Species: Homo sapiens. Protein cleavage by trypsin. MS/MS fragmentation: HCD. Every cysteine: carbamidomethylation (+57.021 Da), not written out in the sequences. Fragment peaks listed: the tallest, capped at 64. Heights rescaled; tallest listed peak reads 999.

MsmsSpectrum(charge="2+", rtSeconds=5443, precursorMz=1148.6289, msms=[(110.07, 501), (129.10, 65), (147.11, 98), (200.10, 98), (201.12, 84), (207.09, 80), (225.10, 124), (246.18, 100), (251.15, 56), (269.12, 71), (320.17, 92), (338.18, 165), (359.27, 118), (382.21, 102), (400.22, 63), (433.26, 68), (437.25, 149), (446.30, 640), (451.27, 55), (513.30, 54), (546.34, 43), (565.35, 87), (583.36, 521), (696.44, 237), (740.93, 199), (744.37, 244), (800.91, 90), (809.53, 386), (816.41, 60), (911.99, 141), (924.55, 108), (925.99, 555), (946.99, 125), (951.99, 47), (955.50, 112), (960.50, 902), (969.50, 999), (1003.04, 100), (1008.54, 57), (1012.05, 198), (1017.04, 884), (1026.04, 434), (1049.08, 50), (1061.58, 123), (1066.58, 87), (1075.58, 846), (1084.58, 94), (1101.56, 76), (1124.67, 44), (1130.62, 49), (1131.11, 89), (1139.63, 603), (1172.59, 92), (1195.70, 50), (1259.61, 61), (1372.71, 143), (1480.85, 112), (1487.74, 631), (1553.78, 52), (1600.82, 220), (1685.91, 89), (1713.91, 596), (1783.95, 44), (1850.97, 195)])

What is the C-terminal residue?
Lysine, symbol K.

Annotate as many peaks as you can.
147.11 is y1, 246.18 is y2, 359.27 is y3, 446.30 is y4, 583.36 is y5, 696.44 is y6, 809.53 is y7, 924.55 is y8, 1124.67 is y10, 1195.70 is y11, 1480.85 is y13, 740.93 is y13^2, 1783.95 is y16, 1049.08 is y19^2, 200.10 is b2, 400.22 is b4, 513.30 is b5, 816.41 is b8, 1101.56 is b10, 1172.59 is b11, 1259.61 is b12, 1372.71 is b13, 1487.74 is b14, 744.37 is b14^2, 1600.82 is b15, 800.91 is b15^2, 1713.91 is b16, 1850.97 is b17, 925.99 is b17^2, 969.50 is b18^2, 1026.04 is b19^2, 1075.58 is b20^2, 129.10 is y1-H2O, 565.35 is y5-H2O, 269.12 is b3-H2O, 382.21 is b4-H2O, 960.50 is b18-H2O^2, 1017.04 is b19-H2O^2, 1066.58 is b20-H2O^2, 1685.91 is a16, 1139.63 is prec-H2O^2, 201.12 is int(SL), 207.09 is int(HS-H2O), 225.10 is int(HS), 251.15 is int(LH), 320.17 is int(LHS-H2O), 338.18 is int(LHS), 437.25 is int(HSIV), 451.27 is int(ILHS), 110.07 is imm(H)

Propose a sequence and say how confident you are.
AQSLLSTDREASIDILHSIVK (confidence 99%)

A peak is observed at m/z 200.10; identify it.
The peak at m/z 200.10 is b2: the first 2 residues (AQ), charge 1+.

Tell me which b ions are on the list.
b2, b4, b5, b8, b10, b11, b12, b13, b14, b15, b16, b17, b18, b19 and b20.

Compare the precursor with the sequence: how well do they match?
Compared with the calculated m/z (1148.6290), the error amounts to -0.1 ppm.

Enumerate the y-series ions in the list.
y1, y2, y3, y4, y5, y6, y7, y8, y10, y11, y13, y16 and y19.